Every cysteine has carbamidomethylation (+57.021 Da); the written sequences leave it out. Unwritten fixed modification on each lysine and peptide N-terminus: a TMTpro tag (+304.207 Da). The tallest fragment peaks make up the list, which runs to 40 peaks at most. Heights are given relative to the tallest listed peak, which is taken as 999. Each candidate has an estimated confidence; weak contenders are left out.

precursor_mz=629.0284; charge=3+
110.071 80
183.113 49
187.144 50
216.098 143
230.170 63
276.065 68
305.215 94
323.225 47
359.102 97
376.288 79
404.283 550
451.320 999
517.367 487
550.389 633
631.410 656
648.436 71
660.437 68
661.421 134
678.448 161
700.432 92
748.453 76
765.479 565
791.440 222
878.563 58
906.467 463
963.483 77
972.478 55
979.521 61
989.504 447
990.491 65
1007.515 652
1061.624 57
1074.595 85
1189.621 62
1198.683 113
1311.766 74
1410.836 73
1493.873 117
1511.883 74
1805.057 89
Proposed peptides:
1) VLNCDTISQVK (confidence 99%)
Modifications: only the fixed ones; Molecular formula: C69[13C]14H143N17[15N]4O25S; Theoretical neutral mass: 1884.0636 Da; Intensity explained: 83%; Bond coverage: 10 of 10; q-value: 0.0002; Source protein: Plexin-B2 (Plxnb2, A6K7K6); Location: 1484-1494; Protein's organism: Rattus norvegicus; Precursor neutral mass: 1884.063 Da
Marked peaks: y1 = 451.320 | b3 = 631.410 | b6 = 1007.515 | y2 = 550.389 | y4 = 765.479 | b1 = 404.283 | b2 = 517.367 | b5 = 906.467 | b6-H2O = 989.504 | b4 = 791.440 | y3 = 678.448 | int SQ = 216.098 | y3-NH3 = 661.421 | whole tag = 305.215 | a1 = 376.288 | y4-NH3 = 748.453 | int CD = 276.065 | y3-H2O = 660.437 | b6-NH3 = 990.491 | b8-H2O = 1189.621 | a6 = 979.521 | y5 = 878.563

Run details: The sample under study is from Rattus norvegicus. enzyme=trypsin. Spectrometer: Q Exactive HF.